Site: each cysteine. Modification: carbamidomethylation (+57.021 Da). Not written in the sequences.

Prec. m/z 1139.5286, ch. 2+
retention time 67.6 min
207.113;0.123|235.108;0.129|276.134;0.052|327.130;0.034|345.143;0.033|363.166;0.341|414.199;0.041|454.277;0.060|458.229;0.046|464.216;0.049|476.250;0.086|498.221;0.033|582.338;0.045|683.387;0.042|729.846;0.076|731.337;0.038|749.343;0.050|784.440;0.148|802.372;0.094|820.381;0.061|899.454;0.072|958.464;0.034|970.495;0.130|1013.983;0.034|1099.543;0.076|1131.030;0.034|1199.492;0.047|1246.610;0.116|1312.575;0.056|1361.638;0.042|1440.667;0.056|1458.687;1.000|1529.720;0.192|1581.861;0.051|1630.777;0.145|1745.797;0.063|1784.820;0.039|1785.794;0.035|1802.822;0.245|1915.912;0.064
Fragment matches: {"y4": 454.277, "y5": 582.338, "y6": 683.387, "y7": 784.440, "y8": 899.454, "y9": 970.495, "y10": 1099.543, "y11": 1246.610, "y12": 1361.638, "y13": 1458.687, "y13(2+)": 729.846, "y14": 1529.720, "y15": 1630.777, "y16": 1745.797, "y17": 1802.822, "y18": 1915.912, "y18(2+)": 958.464, "b2": 235.108, "b3": 363.166, "b4": 476.250, "b7": 749.343, "b8": 820.381, "y13-H2O": 1440.667, "y17-H2O": 1784.820, "y17-NH3": 1785.794, "y19-NH3(2+)": 1013.983, "b7-H2O": 731.337, "b8-H2O": 802.372, "a2": 207.113, "prec-NH3(2+)": 1131.030, "internal-FQ": 276.134, "internal-GDTA": 345.143, "internal-QIGD": 414.199}
Match: SFQIGDTAPDFEADTTQGHIK - confident
PTMs: none; Molecular formula: C99H148N26O36; Calculated mass: 2277.0550 Da; Explained intensity: 92%; Cleavages seen: 16 of 20; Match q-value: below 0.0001; Protein: Peroxiredoxin (EHO51_04855, A0A3G8M2E7); Order not fixed by the main ion series: S1-F2, G18-K21

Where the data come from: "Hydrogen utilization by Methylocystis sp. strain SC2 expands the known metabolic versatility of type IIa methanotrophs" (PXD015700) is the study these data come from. The sample derives from Methylocystis hydrogenophila. Sample conditions: strain: SC2; material: cells. Protease for the digest: trypsin. MS used: Q Exactive.